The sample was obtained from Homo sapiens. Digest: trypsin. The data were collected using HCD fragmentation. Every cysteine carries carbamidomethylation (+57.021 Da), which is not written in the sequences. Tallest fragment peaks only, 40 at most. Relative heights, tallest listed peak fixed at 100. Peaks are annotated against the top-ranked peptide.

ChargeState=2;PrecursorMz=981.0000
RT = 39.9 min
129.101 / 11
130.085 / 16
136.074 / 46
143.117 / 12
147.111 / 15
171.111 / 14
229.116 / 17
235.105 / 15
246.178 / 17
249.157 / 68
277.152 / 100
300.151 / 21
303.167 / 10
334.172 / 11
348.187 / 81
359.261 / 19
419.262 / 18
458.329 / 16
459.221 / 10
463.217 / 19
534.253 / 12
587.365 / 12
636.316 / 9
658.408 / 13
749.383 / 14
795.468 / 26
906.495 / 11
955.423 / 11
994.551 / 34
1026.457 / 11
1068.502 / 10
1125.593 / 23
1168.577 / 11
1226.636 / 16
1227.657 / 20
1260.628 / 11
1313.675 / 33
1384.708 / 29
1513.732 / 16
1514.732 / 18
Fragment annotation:
y1+	147.111
y2+	246.178
y3+	359.261
y4+	458.329
y5+	587.365
y6+	658.408
y7+	795.468
y9+	994.551
y10+	1125.593
y11+	1226.636
y12+	1313.675
y13+	1384.708
b2+	277.152
b3+	348.187
y1-H2O+	129.101
y1-NH3+	130.085
y8-NH3+	906.495
a2+	249.157
int AV-CO	143.117
int AV	171.111
int VE	229.116
int YA	235.105
int AVE	300.151
int YAV	334.172
int YAVE	463.217
immonium Y	136.074
Possible peptides:
1) IYAVEASTMAQHAEVLVK at M+1 (90%)
Calculated mass: 1959.0135 Da
Bond coverage: 14 of 17
Protein match: Histone-arginine methyltransferase CARM1 (CARM1, Q86X55)
Species: Homo sapiens
Measured neutral mass: 1959.985 Da (M+1 peak)
Order not shown by the fragments: I1-Y2, V4-E5, A10-Q11